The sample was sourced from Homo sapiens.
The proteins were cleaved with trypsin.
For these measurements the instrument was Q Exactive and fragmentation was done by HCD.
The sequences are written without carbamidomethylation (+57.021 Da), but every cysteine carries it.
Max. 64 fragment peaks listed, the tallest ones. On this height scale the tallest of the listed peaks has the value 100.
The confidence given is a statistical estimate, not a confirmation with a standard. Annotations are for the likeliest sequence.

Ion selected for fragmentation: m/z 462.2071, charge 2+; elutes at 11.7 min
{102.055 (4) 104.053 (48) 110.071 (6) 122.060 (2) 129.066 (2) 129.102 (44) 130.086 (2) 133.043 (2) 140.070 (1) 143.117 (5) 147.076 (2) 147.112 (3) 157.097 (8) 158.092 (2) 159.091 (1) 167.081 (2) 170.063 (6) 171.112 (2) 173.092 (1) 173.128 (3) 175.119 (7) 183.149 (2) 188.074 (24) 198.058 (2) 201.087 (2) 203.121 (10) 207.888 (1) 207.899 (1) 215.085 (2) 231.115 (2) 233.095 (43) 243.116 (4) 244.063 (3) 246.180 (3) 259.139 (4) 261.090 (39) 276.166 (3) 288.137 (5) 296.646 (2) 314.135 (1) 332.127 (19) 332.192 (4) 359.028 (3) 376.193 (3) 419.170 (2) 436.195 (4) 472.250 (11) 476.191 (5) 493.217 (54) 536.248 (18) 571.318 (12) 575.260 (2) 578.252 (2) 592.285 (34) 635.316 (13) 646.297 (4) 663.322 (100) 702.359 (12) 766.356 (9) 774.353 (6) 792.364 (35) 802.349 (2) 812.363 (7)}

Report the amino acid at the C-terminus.
R = arginine.

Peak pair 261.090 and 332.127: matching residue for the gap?
The residue matching the gap of 71.037 is alanine (A), residue mass 71.037.

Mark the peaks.
immonium E (102.055), immonium M (104.053), VG-CO internal (129.102), immonium C(cam) (133.043), AV-CO internal (143.117), VG internal (157.097), y1-NH3 (158.092), AV internal (171.112), EA-CO internal (173.092), y1 (175.119), EA internal (201.087), a2 (233.095), y2-NH3 (259.139), b2 (261.090), y2 (276.166), y5 2+ (296.646), b3 (332.127), y3-NH3 (419.170), y3 (436.195), y4-NH3 (476.191), y4 (493.217), y5-NH3 (575.260), y5 (592.285), y6-NH3 (646.297), y6 (663.322), y7-H2O (774.353), y7 (792.364)

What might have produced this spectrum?
MEAVGCTR (99%)

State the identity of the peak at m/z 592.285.
Ion y5 is the peak at m/z 592.285: the last 5 residues (VGCTR), charge 1+.

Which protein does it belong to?
Obscurin (OBSCN, Q5VST9), residues 1398 to 1405.